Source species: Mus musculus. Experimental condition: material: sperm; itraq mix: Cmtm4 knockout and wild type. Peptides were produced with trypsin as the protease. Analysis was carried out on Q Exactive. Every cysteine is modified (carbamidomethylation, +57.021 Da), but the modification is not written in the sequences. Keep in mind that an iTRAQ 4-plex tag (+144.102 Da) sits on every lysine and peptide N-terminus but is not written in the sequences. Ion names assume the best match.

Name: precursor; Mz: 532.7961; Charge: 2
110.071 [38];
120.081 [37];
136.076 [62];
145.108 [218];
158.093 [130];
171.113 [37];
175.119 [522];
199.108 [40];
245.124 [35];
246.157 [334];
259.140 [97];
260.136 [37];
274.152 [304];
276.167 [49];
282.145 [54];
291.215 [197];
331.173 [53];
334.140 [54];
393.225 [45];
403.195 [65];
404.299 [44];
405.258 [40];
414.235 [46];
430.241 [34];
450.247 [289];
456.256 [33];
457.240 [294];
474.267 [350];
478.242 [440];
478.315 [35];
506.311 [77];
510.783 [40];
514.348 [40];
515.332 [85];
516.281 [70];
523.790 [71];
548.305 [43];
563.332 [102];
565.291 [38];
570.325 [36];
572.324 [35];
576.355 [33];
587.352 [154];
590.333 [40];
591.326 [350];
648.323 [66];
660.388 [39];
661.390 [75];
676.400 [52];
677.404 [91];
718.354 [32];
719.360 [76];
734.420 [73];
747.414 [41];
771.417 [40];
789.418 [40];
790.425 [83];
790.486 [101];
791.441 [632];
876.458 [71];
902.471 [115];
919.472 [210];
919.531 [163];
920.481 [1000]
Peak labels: 175.12 y1; 276.17 y2; 474.27 y4; 587.35 y5; 734.42 y6; 791.44 y7; 274.15 b1; 331.17 b2; 478.24 b3; 591.33 b4; 158.09 y1-NH3; 259.14 y2-NH3; 456.26 y4-H2O; 457.24 y4-NH3; 570.33 y5-NH3; 771.42 b6-H2O; 246.16 a1; 450.25 a3; 563.33 a4; 523.79 precursor-H2O 2+; 171.11 int(PT-CO); 199.11 int(PT); 120.08 F immonium; 145.11 cleaved tag
Proposed sequence: EGFLPTTR, high, 99%
Modifications: only the fixed ones
Chemical formula: C45[13C]3H77N12[15N]O14
Monoisotopic mass: 1063.5784 Da
Share of listed intensity explained: 57%
Bond coverage: 6 of 7
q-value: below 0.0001
Organism: Mus musculus
Neutral mass: 1063.578 Da
Order not shown by the fragments: P5-T6